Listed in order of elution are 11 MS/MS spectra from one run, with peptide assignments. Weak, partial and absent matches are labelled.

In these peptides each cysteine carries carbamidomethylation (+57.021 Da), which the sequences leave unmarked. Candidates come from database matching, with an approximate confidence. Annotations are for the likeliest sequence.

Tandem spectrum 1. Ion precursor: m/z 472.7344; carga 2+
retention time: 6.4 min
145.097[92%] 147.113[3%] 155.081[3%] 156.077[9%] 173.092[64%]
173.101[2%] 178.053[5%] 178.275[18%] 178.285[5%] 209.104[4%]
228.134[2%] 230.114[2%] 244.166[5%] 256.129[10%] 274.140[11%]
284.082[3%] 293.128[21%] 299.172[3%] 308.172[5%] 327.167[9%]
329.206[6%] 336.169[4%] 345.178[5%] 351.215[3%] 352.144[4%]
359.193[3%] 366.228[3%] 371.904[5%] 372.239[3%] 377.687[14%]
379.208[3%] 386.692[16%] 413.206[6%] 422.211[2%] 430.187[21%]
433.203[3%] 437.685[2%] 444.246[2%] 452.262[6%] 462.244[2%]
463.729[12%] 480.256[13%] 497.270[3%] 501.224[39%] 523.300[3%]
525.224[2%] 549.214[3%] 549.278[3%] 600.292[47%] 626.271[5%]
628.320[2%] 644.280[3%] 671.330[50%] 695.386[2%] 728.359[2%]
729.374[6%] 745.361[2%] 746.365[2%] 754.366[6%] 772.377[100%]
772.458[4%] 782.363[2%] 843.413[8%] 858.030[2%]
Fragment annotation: none
Possible identities: unassigned
Observed mass: 943.454 Da

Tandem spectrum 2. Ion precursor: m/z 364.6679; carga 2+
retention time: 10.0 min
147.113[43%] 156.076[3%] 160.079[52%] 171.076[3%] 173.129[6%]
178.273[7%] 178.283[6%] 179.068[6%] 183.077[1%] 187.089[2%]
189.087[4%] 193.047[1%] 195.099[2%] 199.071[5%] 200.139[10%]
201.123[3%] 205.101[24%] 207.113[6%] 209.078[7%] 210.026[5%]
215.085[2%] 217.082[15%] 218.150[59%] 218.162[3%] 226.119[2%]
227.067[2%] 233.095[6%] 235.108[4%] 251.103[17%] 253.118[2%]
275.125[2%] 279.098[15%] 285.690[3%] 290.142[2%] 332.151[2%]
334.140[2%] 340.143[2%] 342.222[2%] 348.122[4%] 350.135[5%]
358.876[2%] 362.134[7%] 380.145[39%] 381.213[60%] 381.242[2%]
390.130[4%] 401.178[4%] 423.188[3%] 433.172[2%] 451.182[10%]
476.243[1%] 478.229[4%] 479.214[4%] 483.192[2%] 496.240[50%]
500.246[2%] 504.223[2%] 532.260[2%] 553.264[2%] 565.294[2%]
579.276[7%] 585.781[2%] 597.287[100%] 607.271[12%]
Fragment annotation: none
Possible identities: no reliable match
Observed mass: 727.321 Da

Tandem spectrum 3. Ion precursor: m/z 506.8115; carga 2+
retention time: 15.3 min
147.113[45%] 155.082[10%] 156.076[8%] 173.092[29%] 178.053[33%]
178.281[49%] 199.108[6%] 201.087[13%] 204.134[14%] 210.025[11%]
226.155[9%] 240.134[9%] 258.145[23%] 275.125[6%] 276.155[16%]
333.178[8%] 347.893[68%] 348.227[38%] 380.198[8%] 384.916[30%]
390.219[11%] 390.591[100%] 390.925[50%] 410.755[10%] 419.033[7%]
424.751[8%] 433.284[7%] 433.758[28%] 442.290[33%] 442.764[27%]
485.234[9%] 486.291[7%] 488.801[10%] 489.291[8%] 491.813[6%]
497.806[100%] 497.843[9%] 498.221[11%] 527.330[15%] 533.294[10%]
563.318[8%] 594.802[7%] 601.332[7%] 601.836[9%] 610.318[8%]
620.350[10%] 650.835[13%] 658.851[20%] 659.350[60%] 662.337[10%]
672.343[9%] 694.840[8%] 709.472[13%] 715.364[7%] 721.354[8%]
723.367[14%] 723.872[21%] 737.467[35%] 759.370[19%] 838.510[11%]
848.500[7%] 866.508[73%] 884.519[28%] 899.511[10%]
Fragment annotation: none
Possible identities: no reliable match
Observed mass: 1011.608 Da

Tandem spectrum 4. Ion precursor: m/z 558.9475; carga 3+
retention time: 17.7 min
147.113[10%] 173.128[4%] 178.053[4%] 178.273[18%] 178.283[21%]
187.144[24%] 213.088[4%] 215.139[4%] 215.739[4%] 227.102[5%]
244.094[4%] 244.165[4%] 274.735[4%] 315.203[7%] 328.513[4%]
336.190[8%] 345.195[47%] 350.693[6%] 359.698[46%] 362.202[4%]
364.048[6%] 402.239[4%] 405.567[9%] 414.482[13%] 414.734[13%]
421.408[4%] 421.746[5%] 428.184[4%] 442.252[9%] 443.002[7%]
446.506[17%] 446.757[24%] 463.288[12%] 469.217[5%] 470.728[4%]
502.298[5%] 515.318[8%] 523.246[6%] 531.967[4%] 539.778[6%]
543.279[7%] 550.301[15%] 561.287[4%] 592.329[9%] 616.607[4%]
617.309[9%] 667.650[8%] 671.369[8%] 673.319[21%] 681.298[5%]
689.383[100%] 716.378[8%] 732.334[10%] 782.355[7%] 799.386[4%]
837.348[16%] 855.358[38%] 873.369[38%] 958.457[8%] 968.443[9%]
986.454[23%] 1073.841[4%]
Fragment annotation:
689.383,y6
345.195,y6²⁺
873.369,b8
855.358,b8-H2O
986.454,b9
463.288,y4
147.113,y1
968.443,b9-H2O
592.329,y5
716.378,y13²⁺
336.190,y6-H2O²⁺
671.369,y6-H2O
958.457,a9
543.279,PETSK internal
227.102,PE internal
469.217,b4-H2O
681.298,b6-H2O
428.184,b8-H2O²⁺
244.094,b2
213.088,PD internal
Possible identities: {"ENSRPDSSLPETSKK": "90%"}
Mass error: -0.8 ppm
Share of listed intensity explained: 47%
Backbone bonds with an ion: 6 of 14
Observed mass: 1673.821 Da

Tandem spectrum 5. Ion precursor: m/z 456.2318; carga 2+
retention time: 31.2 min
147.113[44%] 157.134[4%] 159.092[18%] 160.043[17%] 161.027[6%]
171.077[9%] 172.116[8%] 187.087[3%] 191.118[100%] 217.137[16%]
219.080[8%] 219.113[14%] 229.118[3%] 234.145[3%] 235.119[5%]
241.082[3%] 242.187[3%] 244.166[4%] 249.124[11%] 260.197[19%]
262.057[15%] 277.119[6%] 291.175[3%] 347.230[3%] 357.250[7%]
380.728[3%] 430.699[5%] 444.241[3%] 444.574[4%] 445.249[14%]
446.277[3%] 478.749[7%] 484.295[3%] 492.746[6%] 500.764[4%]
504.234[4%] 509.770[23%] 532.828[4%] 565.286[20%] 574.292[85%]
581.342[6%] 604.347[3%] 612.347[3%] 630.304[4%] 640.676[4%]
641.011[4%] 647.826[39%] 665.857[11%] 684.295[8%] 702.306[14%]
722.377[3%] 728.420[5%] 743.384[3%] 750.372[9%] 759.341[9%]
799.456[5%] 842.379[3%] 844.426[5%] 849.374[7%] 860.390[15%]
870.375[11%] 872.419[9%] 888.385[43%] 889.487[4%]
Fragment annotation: none
Possible identities: not identified
Observed mass: 910.449 Da

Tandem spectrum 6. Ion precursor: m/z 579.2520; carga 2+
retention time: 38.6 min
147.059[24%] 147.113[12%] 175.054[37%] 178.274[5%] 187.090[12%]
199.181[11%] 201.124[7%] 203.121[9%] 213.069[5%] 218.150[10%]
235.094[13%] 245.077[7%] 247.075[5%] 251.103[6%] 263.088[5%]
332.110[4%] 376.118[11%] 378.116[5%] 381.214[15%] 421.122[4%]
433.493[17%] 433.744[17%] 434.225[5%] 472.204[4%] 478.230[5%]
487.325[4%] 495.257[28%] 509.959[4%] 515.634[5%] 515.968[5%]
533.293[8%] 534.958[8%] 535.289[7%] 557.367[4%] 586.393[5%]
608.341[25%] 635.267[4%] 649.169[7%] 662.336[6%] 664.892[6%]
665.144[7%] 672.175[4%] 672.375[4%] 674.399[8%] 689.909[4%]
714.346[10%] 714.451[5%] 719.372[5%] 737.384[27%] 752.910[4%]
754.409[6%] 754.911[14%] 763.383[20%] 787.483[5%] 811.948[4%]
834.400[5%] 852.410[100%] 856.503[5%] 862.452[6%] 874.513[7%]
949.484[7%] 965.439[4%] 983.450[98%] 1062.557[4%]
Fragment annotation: none
Possible identities: unidentified
Observed mass: 1156.489 Da

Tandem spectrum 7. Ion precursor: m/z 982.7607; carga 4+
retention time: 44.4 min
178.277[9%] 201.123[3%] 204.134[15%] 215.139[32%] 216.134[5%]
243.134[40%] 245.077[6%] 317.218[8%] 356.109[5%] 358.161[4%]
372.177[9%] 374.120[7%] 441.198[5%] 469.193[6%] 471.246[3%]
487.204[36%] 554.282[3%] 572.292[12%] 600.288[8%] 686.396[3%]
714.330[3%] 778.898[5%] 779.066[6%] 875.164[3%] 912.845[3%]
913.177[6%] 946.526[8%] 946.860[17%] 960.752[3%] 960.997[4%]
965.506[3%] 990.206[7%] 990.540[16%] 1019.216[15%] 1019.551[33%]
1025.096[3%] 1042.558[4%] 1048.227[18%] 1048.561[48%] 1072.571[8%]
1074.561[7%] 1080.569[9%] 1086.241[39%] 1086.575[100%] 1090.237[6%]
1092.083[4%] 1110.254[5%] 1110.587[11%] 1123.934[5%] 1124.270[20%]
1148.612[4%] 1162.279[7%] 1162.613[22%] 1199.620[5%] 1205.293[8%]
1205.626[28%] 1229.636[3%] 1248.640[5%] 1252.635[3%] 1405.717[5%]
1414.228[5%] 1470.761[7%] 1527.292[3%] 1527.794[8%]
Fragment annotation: none
Possible identities: no confident match
Observed mass: 3927.014 Da

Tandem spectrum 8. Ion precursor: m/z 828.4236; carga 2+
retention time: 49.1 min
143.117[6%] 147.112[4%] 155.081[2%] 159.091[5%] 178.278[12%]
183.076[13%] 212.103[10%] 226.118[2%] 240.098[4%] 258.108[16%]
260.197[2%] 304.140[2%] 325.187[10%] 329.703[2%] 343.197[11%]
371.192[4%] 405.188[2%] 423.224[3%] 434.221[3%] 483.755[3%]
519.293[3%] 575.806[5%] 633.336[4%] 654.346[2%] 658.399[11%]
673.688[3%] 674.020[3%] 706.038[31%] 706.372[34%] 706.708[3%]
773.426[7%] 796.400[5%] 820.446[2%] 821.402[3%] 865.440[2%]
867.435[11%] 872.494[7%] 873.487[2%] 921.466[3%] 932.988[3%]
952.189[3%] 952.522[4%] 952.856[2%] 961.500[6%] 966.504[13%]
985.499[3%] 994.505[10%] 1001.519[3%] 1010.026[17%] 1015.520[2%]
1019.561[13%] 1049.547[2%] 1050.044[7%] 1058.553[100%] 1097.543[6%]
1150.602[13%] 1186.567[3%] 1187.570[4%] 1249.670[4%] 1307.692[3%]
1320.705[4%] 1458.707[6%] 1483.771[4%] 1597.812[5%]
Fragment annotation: none
Possible identities: none found
Observed mass: 1654.833 Da

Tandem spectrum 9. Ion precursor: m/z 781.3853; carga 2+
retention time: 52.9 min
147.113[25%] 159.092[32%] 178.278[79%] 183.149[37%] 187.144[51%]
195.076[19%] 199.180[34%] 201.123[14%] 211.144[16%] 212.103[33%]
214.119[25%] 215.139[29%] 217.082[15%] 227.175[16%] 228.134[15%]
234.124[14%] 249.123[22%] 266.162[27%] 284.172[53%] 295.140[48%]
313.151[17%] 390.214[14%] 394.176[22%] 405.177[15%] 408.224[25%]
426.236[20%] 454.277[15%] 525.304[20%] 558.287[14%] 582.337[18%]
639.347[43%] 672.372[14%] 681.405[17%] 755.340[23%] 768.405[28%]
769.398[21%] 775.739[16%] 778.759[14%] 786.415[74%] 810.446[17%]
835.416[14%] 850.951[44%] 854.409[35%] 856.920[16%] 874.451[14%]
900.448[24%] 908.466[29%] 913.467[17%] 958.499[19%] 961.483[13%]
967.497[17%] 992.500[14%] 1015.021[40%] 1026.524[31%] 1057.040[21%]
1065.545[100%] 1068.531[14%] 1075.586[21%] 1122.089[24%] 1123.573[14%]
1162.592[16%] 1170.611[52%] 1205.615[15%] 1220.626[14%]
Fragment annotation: none
Possible identities: no confident match
Observed mass: 1560.756 Da
Some peaks fit a peptide that may have been co-isolated: NPTIVNFPITNVDLREYLSEEVQAVHK (4+, m/z 782.16): y1 147.113, b2 212.103, y2 284.172, b3 313.151, b4 426.236, y4 454.277, b5 525.304, y5 582.337, b6 639.347, y6 681.405, b7 786.415, y7 810.446, y9 1026.524

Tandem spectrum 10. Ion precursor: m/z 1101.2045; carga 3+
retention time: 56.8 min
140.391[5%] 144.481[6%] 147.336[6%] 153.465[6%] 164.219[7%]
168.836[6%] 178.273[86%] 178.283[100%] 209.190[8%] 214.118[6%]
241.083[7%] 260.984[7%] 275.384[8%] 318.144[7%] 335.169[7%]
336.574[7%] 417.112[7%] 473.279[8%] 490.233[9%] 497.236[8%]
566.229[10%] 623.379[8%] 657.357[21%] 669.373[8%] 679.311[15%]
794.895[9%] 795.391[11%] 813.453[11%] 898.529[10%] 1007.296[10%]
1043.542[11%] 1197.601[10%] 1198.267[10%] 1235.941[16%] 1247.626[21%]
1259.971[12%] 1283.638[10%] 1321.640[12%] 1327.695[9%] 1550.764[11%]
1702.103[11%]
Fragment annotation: none
Possible identities: no confident match
Observed mass: 3300.592 Da

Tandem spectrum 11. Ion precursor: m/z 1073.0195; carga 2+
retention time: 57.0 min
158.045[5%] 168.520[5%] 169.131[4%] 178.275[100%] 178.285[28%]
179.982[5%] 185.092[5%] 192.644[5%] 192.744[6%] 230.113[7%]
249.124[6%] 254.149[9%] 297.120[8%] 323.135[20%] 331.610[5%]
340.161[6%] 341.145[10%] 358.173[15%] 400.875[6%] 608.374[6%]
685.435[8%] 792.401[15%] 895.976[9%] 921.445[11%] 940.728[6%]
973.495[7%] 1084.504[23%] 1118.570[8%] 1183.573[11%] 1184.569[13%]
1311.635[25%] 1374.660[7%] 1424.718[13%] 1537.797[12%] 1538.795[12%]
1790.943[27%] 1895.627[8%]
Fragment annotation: none
Possible identities: unassigned
Observed mass: 2144.024 Da

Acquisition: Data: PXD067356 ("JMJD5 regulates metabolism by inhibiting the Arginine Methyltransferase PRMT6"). The study's record names Homo sapiens and Mus musculus. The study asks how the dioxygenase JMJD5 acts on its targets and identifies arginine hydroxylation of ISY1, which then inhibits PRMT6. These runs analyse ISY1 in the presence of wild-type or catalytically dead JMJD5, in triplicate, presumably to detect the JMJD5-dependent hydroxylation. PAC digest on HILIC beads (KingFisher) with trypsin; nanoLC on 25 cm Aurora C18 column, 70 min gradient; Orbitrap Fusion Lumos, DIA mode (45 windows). Sample conditions: genotype: JMJD5 catalytically dead mutant. Peptides were generated by digestion with trypsin. Mass spectrometer: Orbitrap Fusion Lumos. Fragmentation method: HCD.